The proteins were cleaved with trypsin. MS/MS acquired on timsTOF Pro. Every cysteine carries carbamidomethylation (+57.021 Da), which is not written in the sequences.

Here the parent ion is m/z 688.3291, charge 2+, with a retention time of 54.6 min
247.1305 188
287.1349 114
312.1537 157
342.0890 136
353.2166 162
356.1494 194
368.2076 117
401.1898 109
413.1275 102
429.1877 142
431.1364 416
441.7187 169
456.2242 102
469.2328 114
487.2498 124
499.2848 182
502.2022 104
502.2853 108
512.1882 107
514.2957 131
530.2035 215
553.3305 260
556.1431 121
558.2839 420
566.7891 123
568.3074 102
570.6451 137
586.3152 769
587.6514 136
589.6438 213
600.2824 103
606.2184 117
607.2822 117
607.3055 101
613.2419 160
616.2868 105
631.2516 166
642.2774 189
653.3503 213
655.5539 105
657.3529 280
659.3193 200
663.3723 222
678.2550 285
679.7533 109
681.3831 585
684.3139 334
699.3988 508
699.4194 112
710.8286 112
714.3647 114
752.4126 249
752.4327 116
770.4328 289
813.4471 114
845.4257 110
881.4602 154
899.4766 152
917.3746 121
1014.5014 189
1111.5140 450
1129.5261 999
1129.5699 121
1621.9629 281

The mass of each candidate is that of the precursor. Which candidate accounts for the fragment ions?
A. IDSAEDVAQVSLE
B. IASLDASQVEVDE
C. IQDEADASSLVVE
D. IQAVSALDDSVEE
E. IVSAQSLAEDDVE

Final answer: E, IVSAQSLAEDDVE.

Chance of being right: 0.99
Fragment annotation: 247.1305 -> y2, 287.1349 -> SAQ internal, 353.2166 -> b4-H2O, 431.1364 -> AEDD internal, 499.2848 -> b5, 568.3074 -> b6-H2O, 586.3152 -> b6, 606.2184 -> y5, 681.3831 -> b7-H2O, 699.3988 -> b7, 752.4327 -> b8-H2O, 770.4328 -> b8, 881.4602 -> b9-H2O, 899.4766 -> b9, 1014.5014 -> b10, 1111.5140 -> b11-H2O, 1129.5261 -> b11